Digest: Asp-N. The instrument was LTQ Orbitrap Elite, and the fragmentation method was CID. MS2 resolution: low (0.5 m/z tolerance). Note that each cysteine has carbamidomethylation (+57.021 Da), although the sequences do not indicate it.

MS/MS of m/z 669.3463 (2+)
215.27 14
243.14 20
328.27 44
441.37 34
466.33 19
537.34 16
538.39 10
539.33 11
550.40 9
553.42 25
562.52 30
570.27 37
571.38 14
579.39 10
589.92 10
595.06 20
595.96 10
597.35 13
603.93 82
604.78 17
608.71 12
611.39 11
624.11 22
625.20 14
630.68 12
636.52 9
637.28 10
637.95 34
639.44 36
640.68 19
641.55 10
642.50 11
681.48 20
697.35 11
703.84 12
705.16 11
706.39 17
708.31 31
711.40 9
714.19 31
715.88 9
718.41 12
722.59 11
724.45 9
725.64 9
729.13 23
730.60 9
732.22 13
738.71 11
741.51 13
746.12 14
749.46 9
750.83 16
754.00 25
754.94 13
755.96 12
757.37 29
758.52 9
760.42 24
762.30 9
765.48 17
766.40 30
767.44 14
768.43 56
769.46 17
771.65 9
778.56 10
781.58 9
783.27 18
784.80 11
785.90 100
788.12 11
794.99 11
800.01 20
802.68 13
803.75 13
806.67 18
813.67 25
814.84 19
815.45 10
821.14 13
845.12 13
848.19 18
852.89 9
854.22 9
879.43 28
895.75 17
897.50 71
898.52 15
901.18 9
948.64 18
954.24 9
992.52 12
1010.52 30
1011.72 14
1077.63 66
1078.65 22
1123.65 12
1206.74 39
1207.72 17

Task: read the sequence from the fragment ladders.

The neutral mass is 1336.678 Da for the 2+ precursor at m/z 669.3463.

For the y series, read from the C-terminus and start from water plus a proton (19.018):
y(n) 553.42: +534.40 = a gap of unknown composition
y(n) 681.48: +128.06 = K/Q
y(n) 768.43: +86.95 = S
y(n) 897.50: +129.07 = E
y(n) 1010.52: +113.02 = L/I
y(n) 1123.65: +113.13 = L/I
From the final y ion to the full peptide (MH+): 214.04 = a gap, perhaps D + V, or L/I + T

b ions: N-terminus first, starting mass one proton (1.007):
b2 215.27: +214.26 = a gap, perhaps D + V, or L/I + T
b3 328.27: +113.00 = L/I
b4 441.37: +113.10 = L/I
b5 570.27: +128.90 = E
b(n) 948.64: +378.37 = a gap of unknown composition
b(n) 1077.63: +128.99 = E
b(n) 1206.74: +129.11 = E
What is left from the last b ion to MH+ less water: 112.93 = L/I

Joining the ladders at b 948.64 and y 553.42: 163.37 = Y

Putting the steps together: [214.26]LLES(K/Q)YEEL. This is not a full sequence. Each L may be isoleucine.

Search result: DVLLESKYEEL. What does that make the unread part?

214.26 = DV (calculated 214.095)
Total: 1336.676 Da calculated, 1336.678 Da from the precursor.

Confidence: 99%
Fragment matches: 603.93 is b10²⁺, 897.50 is y7, 1077.63 is b9, 768.43 is y6, 328.27 is b3, 1206.74 is b10, 570.27 is b5, 639.44 is b6-H2O, 441.37 is b4, 562.52 is y9²⁺, 1010.52 is y8, 553.42 is y4, 1078.65 is b9 M+1, 681.48 is y5, 948.64 is b8, 769.46 is y6 M+1, 1207.72 is b10 M+1, 898.52 is y7 M+1, 571.38 is b5 M+1, 1011.72 is y8 M+1, 215.27 is b2, 1123.65 is y9, 992.52 is y8-H2O